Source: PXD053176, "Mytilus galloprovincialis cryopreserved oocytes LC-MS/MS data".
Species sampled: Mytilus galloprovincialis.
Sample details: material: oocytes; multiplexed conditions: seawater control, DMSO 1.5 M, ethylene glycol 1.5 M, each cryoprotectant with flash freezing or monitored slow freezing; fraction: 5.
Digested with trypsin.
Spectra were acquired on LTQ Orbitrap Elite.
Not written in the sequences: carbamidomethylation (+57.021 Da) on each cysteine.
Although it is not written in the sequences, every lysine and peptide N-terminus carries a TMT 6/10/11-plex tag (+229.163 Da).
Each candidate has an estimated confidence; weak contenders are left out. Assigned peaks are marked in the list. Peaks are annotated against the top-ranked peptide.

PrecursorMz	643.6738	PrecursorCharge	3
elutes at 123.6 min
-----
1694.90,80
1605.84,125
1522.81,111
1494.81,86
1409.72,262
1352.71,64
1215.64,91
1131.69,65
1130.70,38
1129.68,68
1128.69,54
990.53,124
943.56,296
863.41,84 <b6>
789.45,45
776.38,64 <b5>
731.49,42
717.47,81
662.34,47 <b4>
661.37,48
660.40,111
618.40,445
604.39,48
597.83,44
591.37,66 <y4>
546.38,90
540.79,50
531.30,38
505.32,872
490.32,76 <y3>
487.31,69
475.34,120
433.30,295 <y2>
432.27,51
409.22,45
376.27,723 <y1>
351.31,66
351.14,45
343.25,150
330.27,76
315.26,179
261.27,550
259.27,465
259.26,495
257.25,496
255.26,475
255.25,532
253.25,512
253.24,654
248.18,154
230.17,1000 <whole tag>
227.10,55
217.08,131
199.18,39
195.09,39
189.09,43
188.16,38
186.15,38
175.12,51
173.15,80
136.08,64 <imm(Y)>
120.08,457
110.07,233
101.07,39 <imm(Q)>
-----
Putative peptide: MSVDNSLAQYTGGK (confidence 0.90)
Modifications: only the fixed ones | Elemental formula: C77[13C]8H139N19[15N]2O27S | Bonds covered: 7 of 13 | Organism: Mytilus galloprovincialis | Neutral mass: 1928.000 Da